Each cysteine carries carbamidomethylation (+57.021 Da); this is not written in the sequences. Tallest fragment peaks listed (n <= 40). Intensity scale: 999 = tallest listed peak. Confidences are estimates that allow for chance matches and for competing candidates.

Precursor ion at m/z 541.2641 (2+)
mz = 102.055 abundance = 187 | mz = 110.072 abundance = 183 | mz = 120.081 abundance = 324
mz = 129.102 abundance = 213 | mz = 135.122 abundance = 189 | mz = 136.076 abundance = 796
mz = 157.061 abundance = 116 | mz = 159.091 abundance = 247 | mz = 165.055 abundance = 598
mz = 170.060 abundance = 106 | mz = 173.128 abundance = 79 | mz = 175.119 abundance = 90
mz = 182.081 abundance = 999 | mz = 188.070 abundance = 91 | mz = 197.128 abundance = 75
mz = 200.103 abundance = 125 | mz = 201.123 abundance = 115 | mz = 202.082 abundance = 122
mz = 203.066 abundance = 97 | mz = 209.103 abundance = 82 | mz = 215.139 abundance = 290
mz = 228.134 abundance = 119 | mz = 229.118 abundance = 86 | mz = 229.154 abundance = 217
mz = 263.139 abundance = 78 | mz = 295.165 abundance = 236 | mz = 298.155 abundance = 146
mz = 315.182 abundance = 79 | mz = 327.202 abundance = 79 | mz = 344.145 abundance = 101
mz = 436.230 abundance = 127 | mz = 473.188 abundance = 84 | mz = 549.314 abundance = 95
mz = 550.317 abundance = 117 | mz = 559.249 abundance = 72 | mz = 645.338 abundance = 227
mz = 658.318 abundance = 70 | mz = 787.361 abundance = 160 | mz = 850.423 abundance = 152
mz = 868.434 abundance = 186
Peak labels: 182.08 y1 +Y, 295.17 y2 +L, 315.18 b2 +WK, 559.25 b4 +ED, 658.32 b5 +V, 787.36 b6 +E, 298.16 b2-17, 344.15 internal-EDV, 473.19 internal-EDVE, 102.06 imm(E), 136.08 imm(Y), 159.09 imm(W)
Sequences that fit:
#1 WKEDVELY - 99%
Modified residues: none
Elemental formula: C51H72N10O16
Monoisotopic mass: 1080.5128 Da
Precursor mass error: +0.8 ppm
Matched intensity: 42%
Bond coverage: 5 of 7
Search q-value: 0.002
Protein: Apolipoprotein A-I (Apoa1, Q00623)
Position in protein: 131-138
Taxon: Mus musculus
Precursor neutral mass: 1080.514 Da
Residues the ladder does not order: W1-K2, E3-D4

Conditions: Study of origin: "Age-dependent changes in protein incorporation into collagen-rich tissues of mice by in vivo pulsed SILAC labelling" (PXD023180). The sample is from Mus musculus. Sample conditions: treatment: pulsed SILAC heavy lysine diet. Digestion: trypsin. Fragmentation type: HCD.